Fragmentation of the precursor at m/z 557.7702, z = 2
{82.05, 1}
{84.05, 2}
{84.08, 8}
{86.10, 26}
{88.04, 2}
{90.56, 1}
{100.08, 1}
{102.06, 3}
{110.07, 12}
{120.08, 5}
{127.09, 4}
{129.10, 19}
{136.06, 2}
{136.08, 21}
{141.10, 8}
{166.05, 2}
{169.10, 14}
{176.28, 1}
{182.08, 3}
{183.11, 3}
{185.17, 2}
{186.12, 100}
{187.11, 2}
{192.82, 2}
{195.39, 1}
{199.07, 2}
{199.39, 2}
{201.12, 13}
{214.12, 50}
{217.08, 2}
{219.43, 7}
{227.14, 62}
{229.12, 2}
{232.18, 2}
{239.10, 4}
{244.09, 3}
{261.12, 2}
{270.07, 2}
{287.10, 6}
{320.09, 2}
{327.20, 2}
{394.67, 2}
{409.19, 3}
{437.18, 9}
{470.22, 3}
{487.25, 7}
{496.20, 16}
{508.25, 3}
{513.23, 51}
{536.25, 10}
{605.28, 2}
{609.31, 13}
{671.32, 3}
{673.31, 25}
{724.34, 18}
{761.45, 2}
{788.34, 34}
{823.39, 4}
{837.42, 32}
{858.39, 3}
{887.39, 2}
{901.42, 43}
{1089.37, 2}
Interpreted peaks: 166.05: y1+ | 437.18: y3+ | 536.25: y4+ | 673.31: y5+ | 788.34: y6+ | 394.67: y6++ | 901.42: y7+ | 214.12: b2+ | 327.20: b3+ | 102.06: y1-CH4SO+ | 217.08: y2-CH4SO+ | 609.31: y5-CH4SO+ | 724.34: y6-CH4SO+ | 837.42: y7-CH4SO+ | 186.12: a2+ | 201.12: ID-CO internal | 229.12: ID internal | 86.10: imm(L/I) | 88.04: imm(D) | 110.07: imm(H)
Ranked matches: {"NVIDHVRDM(ox)": 0.99}
PTMs: oxidation on M9; Bond coverage: 6 of 8; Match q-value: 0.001; Protein match: Anaphase-promoting complex subunit 7 (ANAPC7, Q9UJX3); Species: Homo sapiens; Precursor neutral mass: 1113.526 Da; Stretches of unproven order: N1-V2, R7-D8

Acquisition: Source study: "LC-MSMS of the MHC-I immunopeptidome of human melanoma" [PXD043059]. In terms of species, the sample is from Homo sapiens. Sample conditions: extract: MHC class I immunoprecipitated peptides. No digest: the peptides were measured without adding a protease. Source instrument: orbitrap.